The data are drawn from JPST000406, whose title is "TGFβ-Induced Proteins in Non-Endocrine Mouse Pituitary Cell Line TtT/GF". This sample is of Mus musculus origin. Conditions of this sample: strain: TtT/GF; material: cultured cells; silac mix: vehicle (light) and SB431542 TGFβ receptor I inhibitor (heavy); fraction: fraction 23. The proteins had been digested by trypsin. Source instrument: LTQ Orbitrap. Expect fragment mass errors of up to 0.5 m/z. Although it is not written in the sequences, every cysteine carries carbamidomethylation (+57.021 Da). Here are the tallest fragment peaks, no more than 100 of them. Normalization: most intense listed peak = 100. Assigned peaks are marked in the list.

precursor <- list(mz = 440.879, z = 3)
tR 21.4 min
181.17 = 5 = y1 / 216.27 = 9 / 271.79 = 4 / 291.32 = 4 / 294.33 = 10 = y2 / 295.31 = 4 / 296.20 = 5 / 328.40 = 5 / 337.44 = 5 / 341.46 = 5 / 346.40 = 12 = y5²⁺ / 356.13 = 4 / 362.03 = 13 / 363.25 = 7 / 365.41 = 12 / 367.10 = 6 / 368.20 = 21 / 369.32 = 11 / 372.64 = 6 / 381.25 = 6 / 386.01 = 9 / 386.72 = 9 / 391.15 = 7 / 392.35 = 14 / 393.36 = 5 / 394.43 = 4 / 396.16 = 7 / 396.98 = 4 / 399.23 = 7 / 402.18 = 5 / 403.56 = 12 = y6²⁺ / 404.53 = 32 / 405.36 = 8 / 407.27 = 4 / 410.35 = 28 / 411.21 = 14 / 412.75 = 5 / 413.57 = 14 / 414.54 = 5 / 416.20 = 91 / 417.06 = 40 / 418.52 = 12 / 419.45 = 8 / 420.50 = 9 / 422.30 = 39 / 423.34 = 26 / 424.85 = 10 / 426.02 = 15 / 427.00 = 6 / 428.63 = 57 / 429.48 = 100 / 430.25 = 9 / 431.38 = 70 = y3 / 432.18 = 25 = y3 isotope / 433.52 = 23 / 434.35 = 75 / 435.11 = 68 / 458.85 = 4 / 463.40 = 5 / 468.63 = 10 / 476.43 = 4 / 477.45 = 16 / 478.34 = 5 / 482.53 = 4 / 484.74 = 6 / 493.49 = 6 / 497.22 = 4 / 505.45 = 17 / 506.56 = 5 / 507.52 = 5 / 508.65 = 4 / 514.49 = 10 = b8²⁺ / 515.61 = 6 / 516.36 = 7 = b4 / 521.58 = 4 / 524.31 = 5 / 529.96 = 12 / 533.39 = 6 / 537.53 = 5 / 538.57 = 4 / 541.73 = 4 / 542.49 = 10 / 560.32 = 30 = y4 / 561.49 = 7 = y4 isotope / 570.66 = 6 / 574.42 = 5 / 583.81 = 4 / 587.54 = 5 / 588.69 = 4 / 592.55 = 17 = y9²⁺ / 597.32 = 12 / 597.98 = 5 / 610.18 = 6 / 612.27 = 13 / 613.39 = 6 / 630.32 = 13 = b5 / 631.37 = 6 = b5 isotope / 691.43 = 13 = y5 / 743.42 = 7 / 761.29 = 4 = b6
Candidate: HTNYNMEHIR(+6.02)
Match confidence: high
Modifications: a heavy SILAC label on R10
Calculated mass: 1319.6136 Da
Bond coverage: 7 of 9
Protein's organism: Mus musculus
Neutral mass: 1319.615 Da
Residues whose order the peaks leave open: T2-Y4